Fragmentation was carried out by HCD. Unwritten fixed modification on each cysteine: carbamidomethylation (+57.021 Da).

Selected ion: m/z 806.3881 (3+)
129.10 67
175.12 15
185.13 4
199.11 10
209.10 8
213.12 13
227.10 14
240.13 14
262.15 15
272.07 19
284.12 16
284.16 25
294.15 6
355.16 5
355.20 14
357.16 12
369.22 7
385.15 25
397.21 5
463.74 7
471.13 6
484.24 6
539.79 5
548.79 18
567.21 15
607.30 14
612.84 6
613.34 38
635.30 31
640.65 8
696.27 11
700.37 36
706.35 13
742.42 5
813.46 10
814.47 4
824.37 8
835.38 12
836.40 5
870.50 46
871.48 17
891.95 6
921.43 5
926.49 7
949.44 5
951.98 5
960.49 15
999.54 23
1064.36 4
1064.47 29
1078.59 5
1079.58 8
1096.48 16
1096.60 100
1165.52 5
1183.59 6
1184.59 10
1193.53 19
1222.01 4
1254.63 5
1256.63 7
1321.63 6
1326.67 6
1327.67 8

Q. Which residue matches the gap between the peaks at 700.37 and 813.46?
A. The peaks are 113.09 apart, matching leucine or isoleucine (L/I) with residue mass 113.08.

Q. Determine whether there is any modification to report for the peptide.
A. The answer is yes: cyclisation to pyroglutamate on the N-terminus.

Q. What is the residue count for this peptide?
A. Number of residues: 21.

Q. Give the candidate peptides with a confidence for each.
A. [Gln->pyro-Glu]-QCIIHAENDEKPEGLSPNLNR (prob. 0.99)

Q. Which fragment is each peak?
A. y1+ 175.12, b2+ 272.07, internal PEG 284.12, internal EKP 355.20, a3+ 357.16, b3+ 385.15, internal PEGL 397.21, y10++ 548.79, a5+ 607.30, y5+ 613.34, b5+ 635.30, y6+ 700.37, y7+ 813.46, b7+ 835.38